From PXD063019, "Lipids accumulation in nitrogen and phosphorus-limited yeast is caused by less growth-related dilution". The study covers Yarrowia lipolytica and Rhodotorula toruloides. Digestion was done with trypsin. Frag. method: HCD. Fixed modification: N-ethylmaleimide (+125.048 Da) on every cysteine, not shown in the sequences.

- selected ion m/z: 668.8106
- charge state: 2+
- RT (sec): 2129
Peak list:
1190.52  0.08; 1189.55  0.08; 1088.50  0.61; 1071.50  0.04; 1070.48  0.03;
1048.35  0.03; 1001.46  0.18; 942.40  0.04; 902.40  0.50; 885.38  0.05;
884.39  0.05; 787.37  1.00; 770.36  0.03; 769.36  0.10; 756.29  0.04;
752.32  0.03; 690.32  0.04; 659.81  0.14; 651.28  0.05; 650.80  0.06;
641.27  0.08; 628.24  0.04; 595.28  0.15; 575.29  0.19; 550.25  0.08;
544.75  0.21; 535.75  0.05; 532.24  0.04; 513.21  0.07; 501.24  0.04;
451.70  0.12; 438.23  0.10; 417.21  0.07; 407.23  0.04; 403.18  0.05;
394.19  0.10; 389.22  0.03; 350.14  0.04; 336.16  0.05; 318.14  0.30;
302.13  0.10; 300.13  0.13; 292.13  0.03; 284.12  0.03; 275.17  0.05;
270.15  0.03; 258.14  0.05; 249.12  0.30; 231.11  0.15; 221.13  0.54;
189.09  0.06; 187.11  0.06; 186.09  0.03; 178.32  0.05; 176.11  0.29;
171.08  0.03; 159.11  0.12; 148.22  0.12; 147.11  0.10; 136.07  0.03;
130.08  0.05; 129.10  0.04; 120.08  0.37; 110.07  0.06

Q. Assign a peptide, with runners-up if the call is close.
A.
  FTSVDPDHYQK (confidence 0.99)

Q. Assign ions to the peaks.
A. 147.11 = y1 | 275.17 = y2 | 438.23 = y3 | 575.29 = y4 | 690.32 = y5 | 787.37 = y6 | 394.19 = y6^2 | 902.40 = y7 | 451.70 = y7^2 | 1001.46 = y8 | 501.24 = y8^2 | 1088.50 = y9 | 544.75 = y9^2 | 1189.55 = y10 | 595.28 = y10^2 | 249.12 = b2 | 336.16 = b3 | 550.25 = b5 | 1190.52 = b10 | 129.10 = y1-H2O | 130.08 = y1-NH3 | 258.14 = y2-NH3 | 769.36 = y6-H2O | 770.36 = y6-NH3 | 884.39 = y7-H2O | 885.38 = y7-NH3 | 1070.48 = y9-H2O | 535.75 = y9-H2O^2 | 231.11 = b2-H2O | 318.14 = b3-H2O | 417.21 = b4-H2O | 532.24 = b5-H2O | 221.13 = a2 | 659.81 = parent-H2O^2 | 159.11 = int. SV-CO | 171.08 = int. TS-H2O | 187.11 = int. SV | 189.09 = int. TS | 284.12 = int. SVD-H2O | 292.13 = int. YQ | 302.13 = int. SVD | 350.14 = int. PDH | 403.18 = int. TSVD | 513.21 = int. PDHY | 641.27 = int. PDHYQ | 110.07 = immonium H | 120.08 = immonium F | 136.07 = immonium Y

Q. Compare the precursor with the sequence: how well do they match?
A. The m/z calculates to 668.8120, so the error is -2.2 ppm.

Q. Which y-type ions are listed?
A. y1, y2, y3, y4, y5, y6, y7, y8, y9 and y10.

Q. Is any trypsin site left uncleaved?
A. The peptide contains none.